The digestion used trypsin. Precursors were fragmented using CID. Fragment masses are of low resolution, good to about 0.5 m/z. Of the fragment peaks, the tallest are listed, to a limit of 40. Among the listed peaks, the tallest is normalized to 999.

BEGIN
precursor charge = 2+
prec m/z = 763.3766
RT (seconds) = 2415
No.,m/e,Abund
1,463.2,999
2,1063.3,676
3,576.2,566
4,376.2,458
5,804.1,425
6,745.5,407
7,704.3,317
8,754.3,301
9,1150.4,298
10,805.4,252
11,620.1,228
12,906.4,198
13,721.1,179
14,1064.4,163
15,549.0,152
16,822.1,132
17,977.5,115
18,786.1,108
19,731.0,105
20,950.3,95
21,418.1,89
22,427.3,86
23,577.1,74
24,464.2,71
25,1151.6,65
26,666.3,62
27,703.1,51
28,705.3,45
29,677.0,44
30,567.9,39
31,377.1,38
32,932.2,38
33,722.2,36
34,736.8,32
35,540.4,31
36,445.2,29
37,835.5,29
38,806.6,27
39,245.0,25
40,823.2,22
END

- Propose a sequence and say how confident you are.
  [Acetyl]-MDEMATTQISK[TMT6plex]
Match confidence: 99%

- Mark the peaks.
  376.2 y1, 377.1 y1 M+1, 418.1 b3, 445.2 y2-H2O, 463.2 y2, 464.2 y2 M+1, 549.0 b4, 576.2 y3, 577.1 y3 M+1, 620.1 b5, 677.0 y10(2+), 703.1 b6-H2O, 704.3 y4, 705.3 y4 M+1, 721.1 b6, 722.2 b6 M+1, 754.3 precursor-H2O(2+), 804.1 b7-H2O, 805.4 y5, 822.1 b7, 823.2 b7 M+1, 906.4 y6, 932.2 b8-H2O, 950.3 b8, 977.5 y7, 1063.3 b9, 1064.4 b9 M+1, 1150.4 b10, 1151.6 b10 M+1